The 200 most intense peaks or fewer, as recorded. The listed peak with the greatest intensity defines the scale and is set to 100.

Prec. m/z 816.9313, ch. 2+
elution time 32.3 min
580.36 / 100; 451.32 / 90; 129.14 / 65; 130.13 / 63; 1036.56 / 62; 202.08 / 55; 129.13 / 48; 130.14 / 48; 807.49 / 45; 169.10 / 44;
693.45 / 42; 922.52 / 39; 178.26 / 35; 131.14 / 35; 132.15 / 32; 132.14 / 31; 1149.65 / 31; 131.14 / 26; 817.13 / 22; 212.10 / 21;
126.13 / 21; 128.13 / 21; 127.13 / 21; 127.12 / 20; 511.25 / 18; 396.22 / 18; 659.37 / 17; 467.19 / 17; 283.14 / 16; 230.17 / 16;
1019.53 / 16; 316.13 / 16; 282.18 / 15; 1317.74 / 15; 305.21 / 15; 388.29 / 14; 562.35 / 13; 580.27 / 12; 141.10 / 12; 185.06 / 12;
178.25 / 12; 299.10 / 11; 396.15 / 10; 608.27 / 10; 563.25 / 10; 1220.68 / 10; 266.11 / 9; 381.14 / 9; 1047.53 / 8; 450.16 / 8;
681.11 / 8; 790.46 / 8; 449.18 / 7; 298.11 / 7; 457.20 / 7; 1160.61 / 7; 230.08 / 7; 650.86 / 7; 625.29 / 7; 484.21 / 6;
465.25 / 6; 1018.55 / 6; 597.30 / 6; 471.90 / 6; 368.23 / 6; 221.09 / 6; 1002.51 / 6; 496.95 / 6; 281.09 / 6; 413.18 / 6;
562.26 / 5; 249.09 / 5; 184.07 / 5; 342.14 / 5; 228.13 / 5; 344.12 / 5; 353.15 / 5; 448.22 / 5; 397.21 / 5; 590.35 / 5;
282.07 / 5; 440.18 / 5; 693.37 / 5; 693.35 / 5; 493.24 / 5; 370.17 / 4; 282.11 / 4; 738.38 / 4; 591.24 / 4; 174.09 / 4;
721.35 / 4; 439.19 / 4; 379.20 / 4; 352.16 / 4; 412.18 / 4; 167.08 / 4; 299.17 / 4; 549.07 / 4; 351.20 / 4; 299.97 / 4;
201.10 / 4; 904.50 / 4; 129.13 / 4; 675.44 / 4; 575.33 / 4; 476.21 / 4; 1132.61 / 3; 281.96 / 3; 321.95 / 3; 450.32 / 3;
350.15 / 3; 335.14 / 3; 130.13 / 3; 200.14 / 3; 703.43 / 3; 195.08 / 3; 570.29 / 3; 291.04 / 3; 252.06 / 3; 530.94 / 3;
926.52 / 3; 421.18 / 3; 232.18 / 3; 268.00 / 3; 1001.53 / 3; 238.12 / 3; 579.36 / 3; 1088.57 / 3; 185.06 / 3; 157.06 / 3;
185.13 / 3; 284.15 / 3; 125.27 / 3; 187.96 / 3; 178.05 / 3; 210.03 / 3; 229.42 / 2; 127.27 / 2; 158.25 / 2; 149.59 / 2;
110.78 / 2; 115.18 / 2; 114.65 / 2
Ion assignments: 451.32 y1, 580.36 y2, 693.45 y3, 807.49 y4, 922.52 y5, 1036.56 y6, 1149.65 y7, 575.33 y7^2+, 1220.68 y8, 1317.74 y9, 659.37 y9^2+, 202.08 b2, 316.13 b3, 413.18 b4, 484.21 b5, 597.30 b6, 562.35 y2-H2O, 675.44 y3-H2O, 790.46 y4-NH3, 904.50 y5-H2O, 1018.55 y6-H2O, 1019.53 y6-NH3, 1132.61 y7-NH3, 650.86 y9-NH3^2+, 184.07 b2-H2O, 185.06 b2-NH3, 298.11 b3-H2O, 299.10 b3-NH3, 396.15 b4-NH3, 467.19 b5-NH3, 580.27 b6-NH3, 174.09 a2, 141.10 internal PA-CO, 169.10 internal PA, 185.13 internal AL, 200.14 internal LN-CO, 212.10 internal NP, 228.13 internal LN, 230.08 internal ND, 282.18 internal PAL, 283.14 internal NPA, 299.17 internal ALN, 344.12 internal NDN, 370.17 internal SNPA, 396.22 internal NPAL, 457.20 internal LNDN, 511.25 internal PALND, 625.29 internal PALNDN, 305.21 tag ion, 126.13 tag reporter, 127.12 tag reporter, 127.13 tag reporter, 128.13 tag reporter, 129.13 tag reporter, 129.13 tag reporter, 129.14 tag reporter, 130.13 tag reporter, 130.13 tag reporter, 130.14 tag reporter, 131.14 tag reporter, 131.14 tag reporter, 132.14 tag reporter, 132.15 tag reporter, 284.15 internal NPA M+1
Candidate sequences:
  NSNPALNDNLEK[TMTpro] - 0.99
Mods: a TMTpro tag on K12
Elemental formula: C62[13C]7H114N18[15N]2O25
Monoisotopic mass: 1631.8440 Da
Mass error: +2.5 ppm
Backbone bonds with an ion: 10 of 11
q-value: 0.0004
Protein match: Chloride intracellular channel protein 1 (Clic1, Q9Z1Q5)
Position in protein: 120-131
Order not fixed by the main ion series: N1-S2

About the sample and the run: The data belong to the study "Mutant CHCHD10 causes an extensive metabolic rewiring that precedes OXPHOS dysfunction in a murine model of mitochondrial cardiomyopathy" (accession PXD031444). Source species: Mus musculus. Sample conditions: material: heart. Proteins were cut into peptides with trypsin. The peptide ions were fragmented by HCD; the mass spectrometer was Orbitrap Fusion Lumos.